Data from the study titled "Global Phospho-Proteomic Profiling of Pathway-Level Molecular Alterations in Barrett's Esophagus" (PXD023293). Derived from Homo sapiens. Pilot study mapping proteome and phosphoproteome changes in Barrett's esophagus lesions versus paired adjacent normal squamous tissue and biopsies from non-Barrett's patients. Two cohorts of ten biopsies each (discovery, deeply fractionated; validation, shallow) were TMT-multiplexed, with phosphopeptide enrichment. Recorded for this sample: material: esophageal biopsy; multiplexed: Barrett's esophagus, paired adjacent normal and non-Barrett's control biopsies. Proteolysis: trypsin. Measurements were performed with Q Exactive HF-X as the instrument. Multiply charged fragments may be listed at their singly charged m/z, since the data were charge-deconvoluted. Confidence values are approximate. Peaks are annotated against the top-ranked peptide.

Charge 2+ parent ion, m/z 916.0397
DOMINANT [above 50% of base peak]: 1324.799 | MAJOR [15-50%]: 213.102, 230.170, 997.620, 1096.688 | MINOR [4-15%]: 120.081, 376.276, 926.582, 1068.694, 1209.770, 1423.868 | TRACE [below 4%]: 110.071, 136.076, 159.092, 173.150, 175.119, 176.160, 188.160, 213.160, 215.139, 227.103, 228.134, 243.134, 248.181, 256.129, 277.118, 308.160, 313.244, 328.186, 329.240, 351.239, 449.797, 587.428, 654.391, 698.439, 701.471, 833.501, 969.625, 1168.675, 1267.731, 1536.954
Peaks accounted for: 587.428 (b(1)), 701.471 (b(2)), 926.582 (b(4)), 997.620 (b(5)), 1096.688 (b(6)), 1209.770 (b(7)), 1324.799 (b(8)), 1423.868 (b(9)), 1536.954 (b(10)), 833.501 (b(11)^2), 277.118 (y(2)-H2O), 654.391 (b(8)-NH3^2), 969.625 (a(5)), 1068.694 (a(6)), 213.160 (int(VL)), 215.139 (int(LE-CO)), 243.134 (int(LE)), 328.186 (int(VLD)), 120.081 (immonium F), 230.170 (intact tag)
Candidate: [TMT6plex]-K[TMT6plex]NPQAVLDVLEF
Probability correct: 0.99
Modified residues: a TMT 6/10/11-plex tag on the N-terminus and a TMT 6/10/11-plex tag on K1
Elemental formula: C79[13C]8H141N17[15N]2O23
Monoisotopic mass: 1830.0657 Da
Mass error: -0.5 ppm
Source protein: Serine/threonine-protein kinase PAK 1 (PAK1, Q13153)
Cleavage: one end was not made by the enzyme
Order taken from the database: P3-Q4